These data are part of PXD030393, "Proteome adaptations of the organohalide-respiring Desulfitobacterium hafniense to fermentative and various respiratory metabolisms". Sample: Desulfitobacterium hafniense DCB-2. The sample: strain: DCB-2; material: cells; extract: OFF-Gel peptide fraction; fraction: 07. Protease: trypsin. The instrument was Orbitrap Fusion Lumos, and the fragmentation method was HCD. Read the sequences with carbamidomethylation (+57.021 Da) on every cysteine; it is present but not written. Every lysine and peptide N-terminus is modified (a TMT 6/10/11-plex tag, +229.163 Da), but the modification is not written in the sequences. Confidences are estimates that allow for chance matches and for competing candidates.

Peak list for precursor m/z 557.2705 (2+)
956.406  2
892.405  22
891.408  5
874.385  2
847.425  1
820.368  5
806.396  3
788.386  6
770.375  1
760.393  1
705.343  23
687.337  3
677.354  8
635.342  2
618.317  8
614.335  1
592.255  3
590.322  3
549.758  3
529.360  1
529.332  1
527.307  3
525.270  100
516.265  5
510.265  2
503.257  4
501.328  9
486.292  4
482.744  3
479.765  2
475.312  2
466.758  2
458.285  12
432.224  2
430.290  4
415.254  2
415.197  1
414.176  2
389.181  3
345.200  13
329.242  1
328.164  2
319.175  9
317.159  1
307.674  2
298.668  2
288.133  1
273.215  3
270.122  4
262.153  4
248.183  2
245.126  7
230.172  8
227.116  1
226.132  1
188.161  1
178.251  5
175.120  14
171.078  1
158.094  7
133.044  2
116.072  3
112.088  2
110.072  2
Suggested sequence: DLCSM[+15.9949]SR
Reliability: very strong
Mods: oxidation on M5 | Elemental formula: C40[13C]4H77N12[15N]O16S2 | Theoretical neutral mass: 1112.5157 Da | Matched intensity: 63% | Bond coverage: 6 of 6 | Protein's organism: Desulfitobacterium hafniense | Order not fixed by the main ion series: none
Annotation: 525.270: prec-CH4SO^2 | 705.343: b4 | 175.120: y1 | 345.200: b1 | 458.285: b2 | 230.172: tag ion | 618.317: b3 | 677.354: a4 | 158.094: y1-NH3 | 245.126: y2-NH3 | 788.386: b5-CH4SO | 262.153: y2 | 430.290: a2 | 590.322: a3 | 687.337: b4-H2O | 592.255: y5-CH4SO | 112.088: immonium R-NH3 | 432.224: y4-CH4SO | 133.044: immonium C(cam)